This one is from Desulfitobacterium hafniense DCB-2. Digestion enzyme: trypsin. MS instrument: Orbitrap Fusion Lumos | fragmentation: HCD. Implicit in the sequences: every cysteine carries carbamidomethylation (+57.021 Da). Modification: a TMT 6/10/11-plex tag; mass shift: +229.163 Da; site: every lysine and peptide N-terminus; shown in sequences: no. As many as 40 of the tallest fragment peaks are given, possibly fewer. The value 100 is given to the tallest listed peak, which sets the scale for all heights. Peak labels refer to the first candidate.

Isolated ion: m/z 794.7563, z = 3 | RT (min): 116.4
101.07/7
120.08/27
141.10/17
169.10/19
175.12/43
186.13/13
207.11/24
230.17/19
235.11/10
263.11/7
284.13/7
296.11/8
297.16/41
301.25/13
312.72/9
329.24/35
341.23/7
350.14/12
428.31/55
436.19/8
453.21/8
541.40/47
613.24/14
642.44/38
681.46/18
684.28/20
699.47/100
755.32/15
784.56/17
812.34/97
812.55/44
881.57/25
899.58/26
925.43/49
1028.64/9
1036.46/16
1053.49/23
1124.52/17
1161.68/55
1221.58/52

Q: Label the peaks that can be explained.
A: 175.12 = y1 +R; 453.21 = y3 +YD; 613.24 = y4 +C; 684.28 = y5 +A; 755.32 = y6 +A; 812.34 = y7 +G; 925.43 = y8 +L; 1053.49 = y9 +Q; 1124.52 = y10 +A; 1221.58 = y11 +P; 329.24 = b1 +V; 428.31 = b2 +V; 541.40 = b3 +L; 642.44 = b4 +T; 699.47 = b5 +G; 812.55 = b6 +I; 899.58 = b7 +S; 1161.68 = b9 +FD; 436.19 = y3-NH3; 1036.46 = y9-NH3; 681.46 = b5-H2O; 881.57 = b7-H2O; 1028.64 = b8-H2O; 301.25 = a1; 784.56 = a6; 141.10 = int PA-CO; 169.10 = int PA; 207.11 = int SF-CO; 235.11 = int SF; 263.11 = int FD; 284.13 = int DPA; 297.16 = int PAQ; 350.14 = int SFD; 101.07 = imm. Q; 120.08 = imm. F; 230.17 = tag ion

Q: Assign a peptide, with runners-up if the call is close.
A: VVLTGISFDPAQLGAACYDR
Confidence: near certain
Competing matches: nothing close

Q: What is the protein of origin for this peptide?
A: pyridoxal kinase (Dhaf_2653, B8FW67), residues 181 to 200.

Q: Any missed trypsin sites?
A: No site was missed.

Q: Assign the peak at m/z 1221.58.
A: What appears at m/z 1221.58 is y11, namely the last 11 residues (PAQLGAACYDR), charge 1+.